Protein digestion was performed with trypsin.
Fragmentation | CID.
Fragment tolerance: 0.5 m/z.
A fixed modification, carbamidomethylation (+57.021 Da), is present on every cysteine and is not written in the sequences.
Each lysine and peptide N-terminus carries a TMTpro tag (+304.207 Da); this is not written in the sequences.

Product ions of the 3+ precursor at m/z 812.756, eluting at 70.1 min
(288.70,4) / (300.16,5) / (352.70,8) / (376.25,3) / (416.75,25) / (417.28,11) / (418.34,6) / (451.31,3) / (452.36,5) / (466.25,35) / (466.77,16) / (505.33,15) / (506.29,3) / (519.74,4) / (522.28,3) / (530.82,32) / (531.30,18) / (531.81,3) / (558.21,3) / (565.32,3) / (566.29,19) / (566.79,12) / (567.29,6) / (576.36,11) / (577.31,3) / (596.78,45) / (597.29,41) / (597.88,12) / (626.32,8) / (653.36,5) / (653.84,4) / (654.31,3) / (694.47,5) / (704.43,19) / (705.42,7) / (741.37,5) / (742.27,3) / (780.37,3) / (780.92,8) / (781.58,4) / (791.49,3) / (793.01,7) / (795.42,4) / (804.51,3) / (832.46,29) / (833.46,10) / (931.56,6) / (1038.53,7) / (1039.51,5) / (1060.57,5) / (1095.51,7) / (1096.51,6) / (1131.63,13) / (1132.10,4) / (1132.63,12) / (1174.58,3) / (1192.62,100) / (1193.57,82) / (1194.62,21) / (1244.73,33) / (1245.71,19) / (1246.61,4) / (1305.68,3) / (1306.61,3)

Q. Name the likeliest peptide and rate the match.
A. AEAQQVEALPGPSLDQWHR
Confidence: almost certain, 99%

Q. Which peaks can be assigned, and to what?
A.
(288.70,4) none / (300.16,5) none / (352.70,8) b(4)²⁺ / (376.25,3) b(1) / (416.75,25) b(5)²⁺ / (417.28,11) none / (418.34,6) none / (451.31,3) none / (452.36,5) none / (466.25,35) b(6)²⁺ / (466.77,16) none / (505.33,15) b(2) / (506.29,3) b(2)+i / (519.74,4) none / (522.28,3) none / (530.82,32) b(7)²⁺ / (531.30,18) none / (531.81,3) none / (558.21,3) none / (565.32,3) none / (566.29,19) b(8)²⁺ / (566.79,12) none / (567.29,6) none / (576.36,11) b(3) / (577.31,3) b(3)+i / (596.78,45) y(10)²⁺ / (597.29,41) none / (597.88,12) none / (626.32,8) y(4) / (653.36,5) y(11)²⁺ / (653.84,4) none / (654.31,3) none / (694.47,5) none / (704.43,19) b(4) / (705.42,7) b(4)+i / (741.37,5) y(5) / (742.27,3) y(5)+i / (780.37,3) none / (780.92,8) none / (781.58,4) none / (791.49,3) none / (793.01,7) none / (795.42,4) none / (804.51,3) a(5) / (832.46,29) b(5) / (833.46,10) b(5)+i / (931.56,6) b(6) / (1038.53,7) y(8) / (1039.51,5) y(8)+i / (1060.57,5) b(7) / (1095.51,7) y(9) / (1096.51,6) y(9)+i / (1131.63,13) b(8) or b(18)²⁺ / (1132.10,4) none / (1132.63,12) none / (1174.58,3) y(10)-H2O / (1192.62,100) y(10) / (1193.57,82) y(10)+i / (1194.62,21) none / (1244.73,33) b(9) / (1245.71,19) b(9)+i / (1246.61,4) none / (1305.68,3) y(11) / (1306.61,3) y(11)+i

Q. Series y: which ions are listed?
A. y4, y5, y8, y9, y10 and y11.

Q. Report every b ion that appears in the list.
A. b1, b2, b3, b4, b5, b6, b7, b8 and b9.

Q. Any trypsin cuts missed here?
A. There are none.

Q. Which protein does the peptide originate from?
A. ADP-ribosylation factor-like protein 6-interacting protein 4 (ARL6IP4, Q66PJ3), residues 129 to 147.